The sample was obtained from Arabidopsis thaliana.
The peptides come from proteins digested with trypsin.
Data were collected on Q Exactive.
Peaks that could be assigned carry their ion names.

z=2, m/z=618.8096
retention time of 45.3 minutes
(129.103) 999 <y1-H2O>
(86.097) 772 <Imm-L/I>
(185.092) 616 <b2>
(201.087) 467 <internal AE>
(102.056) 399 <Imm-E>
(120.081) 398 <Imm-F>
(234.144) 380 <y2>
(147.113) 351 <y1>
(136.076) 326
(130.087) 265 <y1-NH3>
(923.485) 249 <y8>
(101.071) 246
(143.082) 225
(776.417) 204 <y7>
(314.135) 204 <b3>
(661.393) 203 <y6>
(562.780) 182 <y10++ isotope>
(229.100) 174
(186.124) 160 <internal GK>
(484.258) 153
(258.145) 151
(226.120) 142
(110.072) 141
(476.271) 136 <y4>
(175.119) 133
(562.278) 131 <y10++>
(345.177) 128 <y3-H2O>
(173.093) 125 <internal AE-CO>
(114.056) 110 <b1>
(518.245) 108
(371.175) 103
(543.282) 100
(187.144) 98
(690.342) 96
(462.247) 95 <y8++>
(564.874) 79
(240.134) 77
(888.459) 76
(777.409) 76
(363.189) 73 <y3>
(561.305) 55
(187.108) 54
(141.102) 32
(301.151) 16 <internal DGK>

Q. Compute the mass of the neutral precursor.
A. Computed: 1235.605 Da. Method: (m/z − 1.00728) × 2.

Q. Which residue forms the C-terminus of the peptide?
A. Lysine [K].

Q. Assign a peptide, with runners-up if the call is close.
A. [Acetyl]-AAEFDGKIESK
Reliability: 99%
Also possible: none

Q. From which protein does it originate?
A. DNA-binding protein S1FA3 (S1FA3, Q93VI0), residues 2 to 12.

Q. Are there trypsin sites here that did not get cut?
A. The enzyme failed to cut after K7, giving a count of 1.

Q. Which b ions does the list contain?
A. b1, b2 and b3.

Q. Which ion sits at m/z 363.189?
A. m/z 363.189 is assigned as y3, that is, the last 3 residues (ESK), charge 1+.